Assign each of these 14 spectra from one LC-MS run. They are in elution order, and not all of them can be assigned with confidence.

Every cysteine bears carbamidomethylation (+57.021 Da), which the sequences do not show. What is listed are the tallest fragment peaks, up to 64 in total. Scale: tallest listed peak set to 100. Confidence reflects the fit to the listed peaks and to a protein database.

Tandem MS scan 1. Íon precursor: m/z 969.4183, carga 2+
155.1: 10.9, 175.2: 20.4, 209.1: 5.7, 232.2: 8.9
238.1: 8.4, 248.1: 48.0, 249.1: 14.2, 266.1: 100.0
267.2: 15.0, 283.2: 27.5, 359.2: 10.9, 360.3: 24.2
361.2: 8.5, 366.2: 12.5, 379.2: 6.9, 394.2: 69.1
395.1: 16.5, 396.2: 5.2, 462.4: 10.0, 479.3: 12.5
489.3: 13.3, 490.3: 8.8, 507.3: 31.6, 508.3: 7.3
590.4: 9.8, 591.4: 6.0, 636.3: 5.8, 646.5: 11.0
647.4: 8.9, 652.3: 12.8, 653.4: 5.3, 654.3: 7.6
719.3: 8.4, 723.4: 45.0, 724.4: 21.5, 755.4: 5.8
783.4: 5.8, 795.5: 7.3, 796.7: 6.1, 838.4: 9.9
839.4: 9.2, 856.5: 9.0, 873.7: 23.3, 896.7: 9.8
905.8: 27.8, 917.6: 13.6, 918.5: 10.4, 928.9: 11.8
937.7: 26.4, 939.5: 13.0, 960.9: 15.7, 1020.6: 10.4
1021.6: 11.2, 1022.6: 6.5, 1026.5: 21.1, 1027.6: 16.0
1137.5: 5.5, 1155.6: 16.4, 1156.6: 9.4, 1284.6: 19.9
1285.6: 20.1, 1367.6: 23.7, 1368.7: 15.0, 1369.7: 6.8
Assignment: GAHQLM(+15.99)EESTDAYEQGR [0.99]
Calculated mass: 1936.8221 Da
Intensity explained: 61%
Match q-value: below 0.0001
Peak labels: 175.2 y1; 232.2 y2; 360.3 y3; 652.3 y5; 723.4 y6; 838.4 y7; 939.5 y8; 1026.5 y9; 1155.6 y10; 1284.6 y11; 266.1 b3; 394.2 b4; 507.3 b5; 654.3 b6; 783.4 b7; 1137.5 y10-H2O; 248.1 b3-H2O; 636.3 b6-H2O; 238.1 a3; 366.2 a4; 479.3 a5; 755.4 a7; 489.3 y4 or b5-H2O; 361.2 y3 13C; 395.1 b4 13C; 508.3 b5 13C; 653.4 y5 13C; 724.4 y6 13C; 1027.6 y9 13C; 1156.6 y10 13C; 1285.6 y11 13C

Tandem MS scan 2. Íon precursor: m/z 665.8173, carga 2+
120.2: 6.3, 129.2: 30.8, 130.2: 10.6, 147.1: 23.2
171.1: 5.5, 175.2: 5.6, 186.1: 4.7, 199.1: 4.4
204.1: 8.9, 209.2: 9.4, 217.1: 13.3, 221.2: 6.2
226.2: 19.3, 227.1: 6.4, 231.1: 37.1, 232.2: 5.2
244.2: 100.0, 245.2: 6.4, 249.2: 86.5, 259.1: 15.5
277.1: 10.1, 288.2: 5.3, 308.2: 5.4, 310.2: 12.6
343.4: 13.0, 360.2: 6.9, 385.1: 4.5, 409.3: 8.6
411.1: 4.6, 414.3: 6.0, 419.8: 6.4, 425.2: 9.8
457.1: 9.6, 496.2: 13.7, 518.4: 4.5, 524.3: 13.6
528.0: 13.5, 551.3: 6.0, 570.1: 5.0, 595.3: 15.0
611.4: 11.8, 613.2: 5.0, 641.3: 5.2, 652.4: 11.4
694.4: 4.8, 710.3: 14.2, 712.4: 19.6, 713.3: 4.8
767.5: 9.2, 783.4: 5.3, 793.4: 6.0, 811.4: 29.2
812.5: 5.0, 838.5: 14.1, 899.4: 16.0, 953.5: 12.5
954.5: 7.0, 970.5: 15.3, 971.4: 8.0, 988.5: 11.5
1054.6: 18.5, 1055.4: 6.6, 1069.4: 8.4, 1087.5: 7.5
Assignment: EFTDADTHAVPK [0.99]
Calculated mass: 1329.6201 Da
Intensity explained: 58%
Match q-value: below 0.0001
Peak labels: 147.1 y1; 244.2 y2; 343.4 y3; 414.3 y4; 551.3 y5; 652.4 y6; 767.5 y7; 838.5 y8; 419.8 y8(2+); 953.5 y9; 1054.6 y10; 528.0 y10(2+); 277.1 b2; 988.5 b9; 1087.5 b10; 129.2 y1-H2O; 226.2 y2-H2O; 259.1 b2-H2O; 360.2 b3-H2O; 899.4 b8-H2O; 970.5 b9-H2O; 1069.4 b10-H2O; 249.2 a2; 120.2 F immonium; 954.5 y9 13C; 1055.4 y10 13C

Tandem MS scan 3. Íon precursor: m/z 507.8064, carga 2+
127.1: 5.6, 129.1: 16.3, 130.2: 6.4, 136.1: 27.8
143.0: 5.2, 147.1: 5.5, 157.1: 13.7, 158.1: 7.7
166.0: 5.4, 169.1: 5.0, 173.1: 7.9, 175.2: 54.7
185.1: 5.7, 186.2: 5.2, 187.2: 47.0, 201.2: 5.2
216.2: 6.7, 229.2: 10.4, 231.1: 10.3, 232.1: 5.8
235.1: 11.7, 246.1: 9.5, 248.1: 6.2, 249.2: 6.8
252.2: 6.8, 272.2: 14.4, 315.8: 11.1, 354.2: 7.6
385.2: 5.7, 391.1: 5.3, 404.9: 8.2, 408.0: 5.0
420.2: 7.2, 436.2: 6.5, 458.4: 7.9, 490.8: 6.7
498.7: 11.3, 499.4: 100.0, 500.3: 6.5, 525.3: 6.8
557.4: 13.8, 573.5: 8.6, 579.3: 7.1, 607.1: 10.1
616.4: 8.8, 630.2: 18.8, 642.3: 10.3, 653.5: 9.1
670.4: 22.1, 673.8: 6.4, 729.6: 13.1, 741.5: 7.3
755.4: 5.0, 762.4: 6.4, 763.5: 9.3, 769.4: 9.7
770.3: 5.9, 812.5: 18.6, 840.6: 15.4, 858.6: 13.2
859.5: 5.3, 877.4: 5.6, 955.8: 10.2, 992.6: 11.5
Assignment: RELSALVAR [0.99]
Calculated mass: 1013.5982 Da
Intensity explained: 33%
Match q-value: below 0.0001
Peak labels: 175.2 y1; 246.1 y2; 458.4 y4; 616.4 y6; 729.6 y7; 858.6 y8; 557.4 b5; 670.4 b6; 769.4 b7; 840.6 b8; 157.1 y1-H2O; 229.2 y2-NH3; 653.5 b6-NH3; 129.1 a1; 741.5 a7; 498.7 parent-H2O(2+); 770.3 b7 13C; 859.5 y8 13C

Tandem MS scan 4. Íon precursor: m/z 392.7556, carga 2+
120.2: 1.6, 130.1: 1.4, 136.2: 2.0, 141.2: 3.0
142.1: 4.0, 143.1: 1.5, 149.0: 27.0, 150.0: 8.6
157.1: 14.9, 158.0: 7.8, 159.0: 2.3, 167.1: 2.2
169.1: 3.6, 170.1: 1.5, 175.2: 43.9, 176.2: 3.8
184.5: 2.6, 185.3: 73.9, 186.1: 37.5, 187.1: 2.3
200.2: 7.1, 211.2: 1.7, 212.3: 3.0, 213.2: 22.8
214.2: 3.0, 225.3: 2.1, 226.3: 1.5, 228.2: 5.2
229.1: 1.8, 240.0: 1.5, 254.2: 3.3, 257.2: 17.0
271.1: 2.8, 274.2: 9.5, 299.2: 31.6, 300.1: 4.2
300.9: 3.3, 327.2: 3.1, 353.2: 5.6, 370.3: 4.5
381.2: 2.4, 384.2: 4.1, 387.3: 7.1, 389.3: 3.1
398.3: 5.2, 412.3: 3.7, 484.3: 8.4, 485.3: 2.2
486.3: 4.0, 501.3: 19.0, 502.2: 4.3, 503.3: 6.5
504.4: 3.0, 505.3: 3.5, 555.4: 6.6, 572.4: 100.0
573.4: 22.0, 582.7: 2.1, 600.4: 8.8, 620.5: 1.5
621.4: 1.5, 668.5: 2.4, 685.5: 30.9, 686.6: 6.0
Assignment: VLANIVR [0.99]
Calculated mass: 783.4967 Da
Intensity explained: 62%
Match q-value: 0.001
Peak labels: 175.2 y1; 274.2 y2; 387.3 y3; 501.3 y4; 572.4 y5; 685.5 y6; 213.2 b2; 398.3 b4; 157.1 y1-H2O; 257.2 y2-NH3; 484.3 y4-NH3; 555.4 y5-NH3; 668.5 y6-NH3; 381.2 b4-NH3; 185.3 a2; 485.3 y4-NH3 13C; 502.2 y4 13C; 573.4 y5 13C; 686.6 y6 13C

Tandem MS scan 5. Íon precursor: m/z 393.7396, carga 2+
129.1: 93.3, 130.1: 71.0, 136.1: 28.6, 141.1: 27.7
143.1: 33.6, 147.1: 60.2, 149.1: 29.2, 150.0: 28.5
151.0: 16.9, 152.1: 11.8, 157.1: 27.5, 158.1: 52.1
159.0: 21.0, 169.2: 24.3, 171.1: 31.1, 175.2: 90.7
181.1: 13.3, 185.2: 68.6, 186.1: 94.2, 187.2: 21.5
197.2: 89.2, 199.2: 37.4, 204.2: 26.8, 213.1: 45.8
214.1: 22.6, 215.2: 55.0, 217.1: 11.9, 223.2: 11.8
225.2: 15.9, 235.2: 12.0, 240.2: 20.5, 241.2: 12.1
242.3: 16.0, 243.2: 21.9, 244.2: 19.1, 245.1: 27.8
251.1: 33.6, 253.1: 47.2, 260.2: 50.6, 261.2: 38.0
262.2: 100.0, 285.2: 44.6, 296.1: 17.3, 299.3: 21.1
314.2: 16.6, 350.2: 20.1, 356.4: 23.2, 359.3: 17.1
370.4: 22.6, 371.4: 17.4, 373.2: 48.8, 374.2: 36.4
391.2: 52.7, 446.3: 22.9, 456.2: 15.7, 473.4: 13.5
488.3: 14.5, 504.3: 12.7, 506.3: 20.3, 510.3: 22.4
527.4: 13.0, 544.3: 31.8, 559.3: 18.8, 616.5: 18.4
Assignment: ELANVLK [0.98]
Calculated mass: 785.4647 Da
Intensity explained: 21%
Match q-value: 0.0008
Peak labels: 147.1 y1; 260.2 y2; 359.3 y3; 473.4 y4; 544.3 y5; 243.2 b2; 314.2 b3; 527.4 b5; 129.1 y1-H2O; 242.3 y2-H2O; 225.2 b2-H2O; 296.1 b3-H2O; 510.3 b5-NH3; 215.2 a2

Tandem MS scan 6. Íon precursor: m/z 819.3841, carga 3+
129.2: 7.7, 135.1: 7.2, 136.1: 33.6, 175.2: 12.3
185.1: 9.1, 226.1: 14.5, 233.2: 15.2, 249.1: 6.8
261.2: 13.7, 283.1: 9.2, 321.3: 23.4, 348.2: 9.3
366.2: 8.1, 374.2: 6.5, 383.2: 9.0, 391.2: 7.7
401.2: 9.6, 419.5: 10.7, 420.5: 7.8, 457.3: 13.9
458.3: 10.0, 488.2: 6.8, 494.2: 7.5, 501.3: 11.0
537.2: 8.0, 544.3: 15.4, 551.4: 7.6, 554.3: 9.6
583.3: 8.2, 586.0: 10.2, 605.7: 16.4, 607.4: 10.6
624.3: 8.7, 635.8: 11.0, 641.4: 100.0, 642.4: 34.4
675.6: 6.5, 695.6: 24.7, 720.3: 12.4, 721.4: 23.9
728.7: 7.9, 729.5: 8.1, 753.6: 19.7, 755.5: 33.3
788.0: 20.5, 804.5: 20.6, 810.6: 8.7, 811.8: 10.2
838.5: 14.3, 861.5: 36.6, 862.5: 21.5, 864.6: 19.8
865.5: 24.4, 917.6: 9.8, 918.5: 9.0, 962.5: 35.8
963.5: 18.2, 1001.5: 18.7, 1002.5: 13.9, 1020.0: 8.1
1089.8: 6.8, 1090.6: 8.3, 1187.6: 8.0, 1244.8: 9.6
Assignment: YPSAPQHGYPNGPQTGYPSGPQR [0.99]
Calculated mass: 2455.1305 Da
Intensity explained: 54%
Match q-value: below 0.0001
Peak labels: 175.2 y1; 457.3 y4; 544.3 y5; 641.4 y6; 321.3 y6(2+); 804.5 y7; 861.5 y8; 962.5 y9; 1090.6 y10; 1187.6 y11; 728.7 y14(2+); 261.2 b2; 348.2 b3; 1001.5 b9; 501.3 b9(2+); 383.2 y3-NH3; 1089.8 y21-H2O(2+); 401.2 b4-H2O; 233.2 a2; 838.5 b8 or y16(2+); 1020.0 b20-H2O(2+) or y19(2+); 136.1 Y immonium; 642.4 y6 13C; 862.5 y8 13C; 963.5 y9 13C; 1002.5 b9 13C

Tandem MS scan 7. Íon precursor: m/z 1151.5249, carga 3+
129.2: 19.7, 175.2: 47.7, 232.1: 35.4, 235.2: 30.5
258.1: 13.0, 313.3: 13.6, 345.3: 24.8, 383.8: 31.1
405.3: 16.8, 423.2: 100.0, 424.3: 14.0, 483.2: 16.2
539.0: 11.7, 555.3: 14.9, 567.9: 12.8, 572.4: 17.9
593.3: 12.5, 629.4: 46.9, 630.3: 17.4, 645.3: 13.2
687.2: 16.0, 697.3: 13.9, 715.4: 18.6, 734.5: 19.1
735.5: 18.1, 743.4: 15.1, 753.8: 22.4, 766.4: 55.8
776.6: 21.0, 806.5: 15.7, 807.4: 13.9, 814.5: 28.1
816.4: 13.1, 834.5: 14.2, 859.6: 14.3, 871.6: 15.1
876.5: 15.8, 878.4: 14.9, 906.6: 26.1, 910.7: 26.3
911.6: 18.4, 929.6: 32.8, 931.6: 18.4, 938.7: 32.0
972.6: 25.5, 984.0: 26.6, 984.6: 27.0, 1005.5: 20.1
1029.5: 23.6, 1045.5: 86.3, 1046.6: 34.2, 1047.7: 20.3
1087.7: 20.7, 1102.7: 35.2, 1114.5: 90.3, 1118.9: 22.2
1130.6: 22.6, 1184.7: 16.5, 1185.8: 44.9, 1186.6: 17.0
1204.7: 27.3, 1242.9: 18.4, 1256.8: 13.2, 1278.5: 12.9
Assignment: WVHPSQVASTQGTGMGGMTSM(+15.99)QTM(+15.99)YHGNLLGR [0.20] or WVHPSQVASTQGTGM(+15.99)GGMTSMQTM(+15.99)YHGNLLGR [0.20] or WVHPSQVASTQGTGM(+15.99)GGMTSM(+15.99)QTMYHGNLLGR [0.15] or WVHPSQVASTQGTGMGGM(+15.99)TSMQTM(+15.99)YHGNLLGR [0.15]
These differ only in where the modification sits.
Peak labels, taking the likeliest candidate: 175.2 y1; 232.1 y2; 345.3 y3; 572.4 y5; 629.4 y6; 766.4 y7; 383.8 y7(2+); 929.6 y8; 539.0 y9(2+); 423.2 b3; 834.5 b7; 1278.5 b12; 555.3 y5-NH3; 405.3 b3-H2O; 816.4 b7-H2O; 1204.7 b11-NH3; 806.5 a7; 424.3 b3 13C; 630.3 y6 13C

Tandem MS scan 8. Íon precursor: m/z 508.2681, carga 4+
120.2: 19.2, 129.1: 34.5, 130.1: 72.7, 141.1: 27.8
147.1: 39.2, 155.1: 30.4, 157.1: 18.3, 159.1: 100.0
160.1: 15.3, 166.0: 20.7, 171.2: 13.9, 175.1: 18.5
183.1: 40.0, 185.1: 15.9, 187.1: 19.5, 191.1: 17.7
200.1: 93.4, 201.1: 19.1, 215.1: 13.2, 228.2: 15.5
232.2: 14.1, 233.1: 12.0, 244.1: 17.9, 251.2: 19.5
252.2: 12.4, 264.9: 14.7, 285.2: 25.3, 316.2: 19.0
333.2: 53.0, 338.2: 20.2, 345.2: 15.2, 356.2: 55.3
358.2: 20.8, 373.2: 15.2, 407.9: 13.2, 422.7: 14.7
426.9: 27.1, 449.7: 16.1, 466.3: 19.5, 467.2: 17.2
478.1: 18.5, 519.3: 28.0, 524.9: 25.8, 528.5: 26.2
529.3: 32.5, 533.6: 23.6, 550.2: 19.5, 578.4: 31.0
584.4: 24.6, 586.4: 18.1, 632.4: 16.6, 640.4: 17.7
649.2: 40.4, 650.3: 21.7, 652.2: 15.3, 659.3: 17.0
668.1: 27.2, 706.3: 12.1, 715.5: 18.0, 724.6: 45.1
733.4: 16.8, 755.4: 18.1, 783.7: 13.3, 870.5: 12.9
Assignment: NLAFHLGGHVNHTIWWK [0.98]
Calculated mass: 2029.0435 Da
Intensity explained: 37%
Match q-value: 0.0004
Peak labels: 147.1 y1; 333.2 y2; 519.3 y3; 632.4 y4; 733.4 y5; 870.5 y6; 668.1 y11(2+); 724.6 y12(2+); 529.3 y13(3+); 228.2 b2; 649.2 b12(2+); 129.1 y1-H2O; 200.1 a2; 715.5 y5-H2O or y12-H2O(2+); 120.2 F immonium; 159.1 W immonium

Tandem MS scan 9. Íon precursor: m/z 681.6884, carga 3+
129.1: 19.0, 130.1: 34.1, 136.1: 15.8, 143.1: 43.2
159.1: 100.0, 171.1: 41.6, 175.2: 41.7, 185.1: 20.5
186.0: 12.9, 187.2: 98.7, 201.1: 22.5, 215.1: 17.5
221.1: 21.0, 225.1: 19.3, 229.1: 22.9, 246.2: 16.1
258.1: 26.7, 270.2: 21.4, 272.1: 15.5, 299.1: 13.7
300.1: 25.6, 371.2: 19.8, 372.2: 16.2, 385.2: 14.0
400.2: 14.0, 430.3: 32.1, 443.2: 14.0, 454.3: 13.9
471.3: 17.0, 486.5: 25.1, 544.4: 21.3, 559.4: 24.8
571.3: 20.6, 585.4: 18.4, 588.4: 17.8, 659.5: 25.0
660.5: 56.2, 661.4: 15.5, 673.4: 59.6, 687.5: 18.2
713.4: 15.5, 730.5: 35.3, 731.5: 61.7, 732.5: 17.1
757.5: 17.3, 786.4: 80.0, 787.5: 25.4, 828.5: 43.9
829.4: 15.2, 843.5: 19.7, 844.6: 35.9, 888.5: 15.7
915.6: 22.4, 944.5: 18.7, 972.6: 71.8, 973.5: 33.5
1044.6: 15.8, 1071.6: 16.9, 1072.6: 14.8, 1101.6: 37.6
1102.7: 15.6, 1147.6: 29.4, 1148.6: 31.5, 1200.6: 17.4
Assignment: TREGNDLWVELADANVLK [0.98]
Calculated mass: 2042.0433 Da
Intensity explained: 30%
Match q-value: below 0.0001
Peak labels: 544.4 y5; 659.5 y6; 730.5 y7; 843.5 y8; 972.6 y9; 673.4 b6; 786.4 b7; 1200.6 b10; 129.1 y1-H2O; 713.4 y7-NH3; 1071.6 y10 or b9; 159.1 W immonium; 787.5 b7 13C; 973.5 y9 13C

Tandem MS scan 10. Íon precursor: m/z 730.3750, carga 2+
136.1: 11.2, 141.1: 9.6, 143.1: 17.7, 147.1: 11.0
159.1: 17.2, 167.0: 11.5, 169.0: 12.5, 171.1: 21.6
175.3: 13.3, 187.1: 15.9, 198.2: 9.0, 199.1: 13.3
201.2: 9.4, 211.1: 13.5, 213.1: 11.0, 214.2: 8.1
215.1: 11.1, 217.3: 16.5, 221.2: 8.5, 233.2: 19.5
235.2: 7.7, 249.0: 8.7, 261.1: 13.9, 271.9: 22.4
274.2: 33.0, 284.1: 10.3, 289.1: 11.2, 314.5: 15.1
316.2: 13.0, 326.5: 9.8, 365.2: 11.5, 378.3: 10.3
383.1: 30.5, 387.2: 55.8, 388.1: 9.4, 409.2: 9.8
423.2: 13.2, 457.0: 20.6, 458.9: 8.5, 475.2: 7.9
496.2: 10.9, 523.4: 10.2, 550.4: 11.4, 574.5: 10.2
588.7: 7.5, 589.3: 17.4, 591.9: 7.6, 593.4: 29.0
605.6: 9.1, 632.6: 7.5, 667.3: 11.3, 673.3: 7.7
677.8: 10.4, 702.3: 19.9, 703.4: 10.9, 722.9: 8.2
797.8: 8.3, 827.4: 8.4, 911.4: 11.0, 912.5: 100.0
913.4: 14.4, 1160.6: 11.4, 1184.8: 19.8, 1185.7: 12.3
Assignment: EGLTFPLLSDPDR [0.99]
Calculated mass: 1458.7355 Da
Intensity explained: 36%
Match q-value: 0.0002
Peak labels: 175.3 y1; 387.2 y3; 589.3 y5; 702.3 y6; 912.5 y8; 457.0 y8(2+); 1160.6 y10; 187.1 b2; 169.0 b2-H2O; 383.1 b4-H2O; 159.1 a2; 388.1 y3 13C; 703.4 y6 13C; 913.4 y8 13C

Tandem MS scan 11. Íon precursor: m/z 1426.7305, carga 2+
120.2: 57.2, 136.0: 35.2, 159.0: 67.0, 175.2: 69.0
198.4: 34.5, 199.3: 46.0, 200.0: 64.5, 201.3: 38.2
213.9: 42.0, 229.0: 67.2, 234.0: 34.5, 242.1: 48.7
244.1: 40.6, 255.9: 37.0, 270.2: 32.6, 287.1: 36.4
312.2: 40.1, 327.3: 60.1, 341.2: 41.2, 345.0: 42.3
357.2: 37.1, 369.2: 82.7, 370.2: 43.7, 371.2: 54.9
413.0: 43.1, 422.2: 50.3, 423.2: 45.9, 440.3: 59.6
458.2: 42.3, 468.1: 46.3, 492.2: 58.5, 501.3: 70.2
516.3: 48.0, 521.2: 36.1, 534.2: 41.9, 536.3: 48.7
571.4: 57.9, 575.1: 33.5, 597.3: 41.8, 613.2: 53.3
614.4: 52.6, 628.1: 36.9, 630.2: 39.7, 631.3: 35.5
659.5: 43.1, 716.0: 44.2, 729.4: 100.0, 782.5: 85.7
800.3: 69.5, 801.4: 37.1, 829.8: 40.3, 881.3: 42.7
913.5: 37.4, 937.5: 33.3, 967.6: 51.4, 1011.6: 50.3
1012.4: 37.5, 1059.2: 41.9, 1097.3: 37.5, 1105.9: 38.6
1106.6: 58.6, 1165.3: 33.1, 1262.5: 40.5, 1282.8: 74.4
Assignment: LASEAGLPDGVFNVVTGSGAEVGTALAGHR [0.90]
Calculated mass: 2851.4464 Da
Intensity explained: 15%
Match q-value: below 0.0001
Peak labels: 175.2 y1; 312.2 y2; 369.2 y3; 440.3 y4; 782.5 y8; 1282.8 y14; 120.2 F immonium

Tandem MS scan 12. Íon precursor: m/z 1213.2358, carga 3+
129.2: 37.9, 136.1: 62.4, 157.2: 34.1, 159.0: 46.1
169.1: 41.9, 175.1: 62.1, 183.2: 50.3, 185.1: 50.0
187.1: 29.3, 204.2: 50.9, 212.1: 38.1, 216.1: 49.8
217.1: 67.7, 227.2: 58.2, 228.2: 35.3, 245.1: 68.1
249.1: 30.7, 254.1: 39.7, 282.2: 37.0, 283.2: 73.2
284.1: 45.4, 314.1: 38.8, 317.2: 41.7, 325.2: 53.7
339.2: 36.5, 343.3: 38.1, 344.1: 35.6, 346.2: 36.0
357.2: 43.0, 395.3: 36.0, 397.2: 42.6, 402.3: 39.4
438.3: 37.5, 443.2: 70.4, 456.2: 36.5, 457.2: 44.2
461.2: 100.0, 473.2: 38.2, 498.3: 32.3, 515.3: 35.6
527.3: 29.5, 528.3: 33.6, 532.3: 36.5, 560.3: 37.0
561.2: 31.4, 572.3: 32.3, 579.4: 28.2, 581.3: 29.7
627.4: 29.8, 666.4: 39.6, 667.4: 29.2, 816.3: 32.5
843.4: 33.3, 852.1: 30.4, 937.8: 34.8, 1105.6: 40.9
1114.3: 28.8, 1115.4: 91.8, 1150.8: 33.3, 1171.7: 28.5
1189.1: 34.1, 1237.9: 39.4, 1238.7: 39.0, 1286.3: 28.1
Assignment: DETDVNPAILSALAPNADENHDFFSGSGSSYVIGK [0.90]
Calculated mass: 3636.6856 Da
Intensity explained: 27%
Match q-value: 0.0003
Peak labels: 204.2 y2; 317.2 y3; 579.4 y5; 666.4 y6; 1114.3 y21(2+); 245.1 b2; 346.2 b3; 461.2 b4; 560.3 b5; 129.2 y1-H2O; 187.1 y2-NH3; 1171.7 y12-NH3; 443.2 b4-H2O; 217.1 a2; 136.1 Y immonium

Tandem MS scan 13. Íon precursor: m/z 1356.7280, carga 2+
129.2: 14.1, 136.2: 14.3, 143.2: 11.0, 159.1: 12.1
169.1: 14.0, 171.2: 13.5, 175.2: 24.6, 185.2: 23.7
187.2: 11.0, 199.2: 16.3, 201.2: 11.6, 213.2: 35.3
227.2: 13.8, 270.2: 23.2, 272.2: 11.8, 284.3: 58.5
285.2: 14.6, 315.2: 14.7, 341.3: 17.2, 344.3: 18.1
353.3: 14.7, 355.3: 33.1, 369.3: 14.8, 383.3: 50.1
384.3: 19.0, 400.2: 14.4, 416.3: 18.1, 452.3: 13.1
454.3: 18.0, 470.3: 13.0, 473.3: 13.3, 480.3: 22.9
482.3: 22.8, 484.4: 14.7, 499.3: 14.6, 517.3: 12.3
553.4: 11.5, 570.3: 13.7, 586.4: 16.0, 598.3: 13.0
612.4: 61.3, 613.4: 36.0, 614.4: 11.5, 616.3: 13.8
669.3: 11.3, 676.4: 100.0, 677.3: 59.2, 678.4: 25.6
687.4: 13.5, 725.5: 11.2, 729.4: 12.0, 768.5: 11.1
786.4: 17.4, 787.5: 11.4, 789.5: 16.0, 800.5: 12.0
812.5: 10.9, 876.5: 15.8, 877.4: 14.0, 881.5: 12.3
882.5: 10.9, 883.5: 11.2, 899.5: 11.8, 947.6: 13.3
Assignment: LVAVVSDGSAVLGLGDIGAAASLPVM(+15.99)EGK [0.90]
Calculated mass: 2711.4415 Da
Intensity explained: 36%
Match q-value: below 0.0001
Peak labels: 480.3 y4; 676.4 y6; 789.5 y7; 876.5 y8; 947.6 y9; 213.2 b2; 284.3 b3; 383.3 b4; 482.3 b5; 899.5 b10; 187.2 y2-NH3; 315.2 y3-H2O; 881.5 b10-H2O; 185.2 a2; 355.3 a4; 800.5 a9

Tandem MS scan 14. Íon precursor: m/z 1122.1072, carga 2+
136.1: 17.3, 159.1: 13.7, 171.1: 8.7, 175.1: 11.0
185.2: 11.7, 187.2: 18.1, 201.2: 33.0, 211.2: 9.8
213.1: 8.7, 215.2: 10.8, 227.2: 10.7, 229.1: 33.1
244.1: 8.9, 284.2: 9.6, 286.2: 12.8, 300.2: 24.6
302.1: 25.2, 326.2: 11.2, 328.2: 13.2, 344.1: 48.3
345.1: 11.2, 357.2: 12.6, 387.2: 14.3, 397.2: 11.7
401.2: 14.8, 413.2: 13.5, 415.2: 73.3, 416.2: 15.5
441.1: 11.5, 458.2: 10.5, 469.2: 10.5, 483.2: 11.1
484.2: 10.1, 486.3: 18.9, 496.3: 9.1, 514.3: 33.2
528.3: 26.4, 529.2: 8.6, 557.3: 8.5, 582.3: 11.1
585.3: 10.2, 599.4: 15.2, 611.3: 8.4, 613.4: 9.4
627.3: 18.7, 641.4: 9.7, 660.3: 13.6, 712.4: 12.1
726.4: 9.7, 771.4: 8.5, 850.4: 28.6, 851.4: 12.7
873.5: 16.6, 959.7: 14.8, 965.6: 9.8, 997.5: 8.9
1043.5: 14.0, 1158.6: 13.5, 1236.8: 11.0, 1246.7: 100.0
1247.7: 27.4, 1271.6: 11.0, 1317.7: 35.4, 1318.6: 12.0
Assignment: LVDGEIIWAPAIDGAFVLSTR [0.90]
Calculated mass: 2242.1998 Da
Intensity explained: 41%
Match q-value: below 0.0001
Peak labels: 175.1 y1; 850.4 y8; 965.6 y9; 1246.7 y12; 1317.7 y13; 213.1 b2; 328.2 b3; 514.3 b5; 627.3 b6; 997.5 b9; 458.2 y4-H2O; 557.3 y5-H2O; 496.3 b5-H2O; 185.2 a2; 300.2 a3; 357.2 a4; 486.3 a5; 599.4 a6; 712.4 a7; 159.1 W immonium; 851.4 y8 13C; 1247.7 y12 13C; 1318.6 y13 13C

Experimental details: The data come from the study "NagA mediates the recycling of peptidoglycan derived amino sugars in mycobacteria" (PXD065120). The origin of the sample is Mycolicibacterium smegmatis. Sample details: material: whole cells; medium: Middlebrook 7H9; time: mid-exponential phase (OD600 0.8); genotype: wild type. Proteins were cut into peptides with trypsin. The instrument in this experiment was Orbitrap Fusion. Fragment masses are of low resolution, good to about 0.5 m/z.